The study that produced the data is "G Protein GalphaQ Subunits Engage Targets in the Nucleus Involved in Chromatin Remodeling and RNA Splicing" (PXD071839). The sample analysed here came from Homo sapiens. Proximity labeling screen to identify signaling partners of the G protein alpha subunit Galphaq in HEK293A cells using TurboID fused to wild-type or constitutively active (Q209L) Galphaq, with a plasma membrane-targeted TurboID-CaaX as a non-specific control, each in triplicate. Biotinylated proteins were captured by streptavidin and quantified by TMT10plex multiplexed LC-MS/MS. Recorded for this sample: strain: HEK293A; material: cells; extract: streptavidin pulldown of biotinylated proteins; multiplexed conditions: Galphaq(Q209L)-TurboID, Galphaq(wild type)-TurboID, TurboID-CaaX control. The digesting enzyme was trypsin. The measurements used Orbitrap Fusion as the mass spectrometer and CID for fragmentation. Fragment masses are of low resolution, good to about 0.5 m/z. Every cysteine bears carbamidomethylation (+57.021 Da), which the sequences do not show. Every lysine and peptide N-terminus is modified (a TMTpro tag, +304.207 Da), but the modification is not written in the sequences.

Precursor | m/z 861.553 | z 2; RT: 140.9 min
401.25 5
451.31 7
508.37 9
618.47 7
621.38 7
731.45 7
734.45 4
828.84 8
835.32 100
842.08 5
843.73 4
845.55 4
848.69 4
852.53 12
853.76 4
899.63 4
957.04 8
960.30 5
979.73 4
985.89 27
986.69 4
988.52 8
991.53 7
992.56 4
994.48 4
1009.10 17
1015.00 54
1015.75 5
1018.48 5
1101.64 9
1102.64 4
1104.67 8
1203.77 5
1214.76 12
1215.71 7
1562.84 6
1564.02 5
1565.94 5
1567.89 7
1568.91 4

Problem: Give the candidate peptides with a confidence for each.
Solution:
  TIVLQEIIGK - confident, 99%

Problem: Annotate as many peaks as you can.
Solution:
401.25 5 none
451.31 7 y1
508.37 9 y2
618.47 7 b3
621.38 7 y3
731.45 7 b4
734.45 4 y4
828.84 8 none
835.32 100 none
842.08 5 none
843.73 4 none
845.55 4 y5-H2O
848.69 4 none
852.53 12 parent-H2O²⁺
853.76 4 none
899.63 4 none
957.04 8 none
960.30 5 none
979.73 4 none
985.89 27 none
986.69 4 none
988.52 8 b6
991.53 7 y6
992.56 4 y6 13C
994.48 4 none
1009.10 17 none
1015.00 54 none
1015.75 5 none
1018.48 5 none
1101.64 9 b7
1102.64 4 b7 13C
1104.67 8 y7
1203.77 5 y8
1214.76 12 b8
1215.71 7 b8 13C
1562.84 6 none
1564.02 5 none
1565.94 5 none
1567.89 7 none
1568.91 4 none

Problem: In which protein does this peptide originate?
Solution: Activin receptor type-1B (ACVR1B, P36896), residues 206 to 215.

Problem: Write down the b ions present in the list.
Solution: b3, b4, b6, b7 and b8.